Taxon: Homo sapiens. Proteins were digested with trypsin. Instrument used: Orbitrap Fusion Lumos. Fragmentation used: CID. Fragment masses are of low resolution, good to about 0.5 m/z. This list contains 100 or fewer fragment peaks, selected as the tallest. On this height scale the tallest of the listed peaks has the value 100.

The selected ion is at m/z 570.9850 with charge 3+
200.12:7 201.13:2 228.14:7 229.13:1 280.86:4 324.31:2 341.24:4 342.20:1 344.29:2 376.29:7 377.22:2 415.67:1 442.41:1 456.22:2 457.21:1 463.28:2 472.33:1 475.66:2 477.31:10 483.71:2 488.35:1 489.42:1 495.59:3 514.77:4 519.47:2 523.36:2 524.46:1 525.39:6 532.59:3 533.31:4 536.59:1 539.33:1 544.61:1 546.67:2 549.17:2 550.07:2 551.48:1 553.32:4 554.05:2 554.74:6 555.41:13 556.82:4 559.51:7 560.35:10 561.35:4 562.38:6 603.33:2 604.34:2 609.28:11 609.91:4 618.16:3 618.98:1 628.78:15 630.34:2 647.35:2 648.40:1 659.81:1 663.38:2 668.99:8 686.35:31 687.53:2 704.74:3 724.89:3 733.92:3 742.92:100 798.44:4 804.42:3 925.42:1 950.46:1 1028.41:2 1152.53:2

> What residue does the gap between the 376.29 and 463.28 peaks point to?
Between the peaks lies a gap of 86.99, matching serine (S), for which the residue mass is 87.03.

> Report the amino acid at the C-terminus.
K (lysine).

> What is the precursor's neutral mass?
1709.933 Da, obtained as 3 × (m/z − 1.00728).

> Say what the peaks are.
376.29 = y_1+; 463.28 = y_2+; 560.35 = y_3+; 280.86 = y_3++; 647.35 = y_4+; 554.74 = y_8++; 628.78 = y_9++; 686.35 = y_10++; 228.14 = b_2+; 341.24 = b_3+; 456.22 = b_4+; 200.12 = a_2+; 377.22 = y_1+ M+1; 561.35 = y_3+ M+1

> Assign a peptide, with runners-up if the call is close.
NILDFPQHVSPSK(tmt) (confidence 99%)